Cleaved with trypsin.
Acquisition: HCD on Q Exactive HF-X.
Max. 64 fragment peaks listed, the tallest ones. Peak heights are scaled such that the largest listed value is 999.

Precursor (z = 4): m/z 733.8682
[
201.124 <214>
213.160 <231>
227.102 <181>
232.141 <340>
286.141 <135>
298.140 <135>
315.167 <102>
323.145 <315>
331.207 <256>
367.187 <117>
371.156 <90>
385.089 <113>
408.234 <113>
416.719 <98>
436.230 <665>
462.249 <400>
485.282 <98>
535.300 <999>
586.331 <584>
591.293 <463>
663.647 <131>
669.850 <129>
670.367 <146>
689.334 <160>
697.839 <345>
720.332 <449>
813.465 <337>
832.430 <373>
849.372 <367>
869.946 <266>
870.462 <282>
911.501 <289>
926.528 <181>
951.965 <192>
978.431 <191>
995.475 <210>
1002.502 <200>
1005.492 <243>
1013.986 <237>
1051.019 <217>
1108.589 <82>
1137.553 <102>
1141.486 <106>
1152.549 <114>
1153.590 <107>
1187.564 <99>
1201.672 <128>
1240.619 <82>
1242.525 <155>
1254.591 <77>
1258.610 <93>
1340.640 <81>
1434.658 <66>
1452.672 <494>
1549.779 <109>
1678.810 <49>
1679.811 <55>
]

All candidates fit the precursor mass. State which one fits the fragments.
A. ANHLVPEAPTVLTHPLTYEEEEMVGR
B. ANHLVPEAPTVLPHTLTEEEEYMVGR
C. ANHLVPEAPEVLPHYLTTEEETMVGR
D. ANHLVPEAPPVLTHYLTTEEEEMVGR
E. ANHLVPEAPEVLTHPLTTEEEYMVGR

ANHLVPEAPTVLTHPLTYEEEEMVGR (A).

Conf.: 99%
Matched peaks: 201.124: TV internal; 213.160: LV internal; 227.102: PE internal; 232.141: y2; 298.140: PEA internal; 323.145: b3; 331.207: y3; 408.234: a4; 416.719: b8 2+; 436.230: b4; 462.249: y4; 535.300: b5; 591.293: y5; 720.332: y6; 832.430: b8; 849.372: y7; 951.965: y16 2+; 978.431: y8; 1002.502: y17 2+; 1051.019: y18 2+; 1141.486: y9; 1240.619: y22-NH3 2+; 1242.525: y10; 1434.658: y12-H2O; 1452.672: y12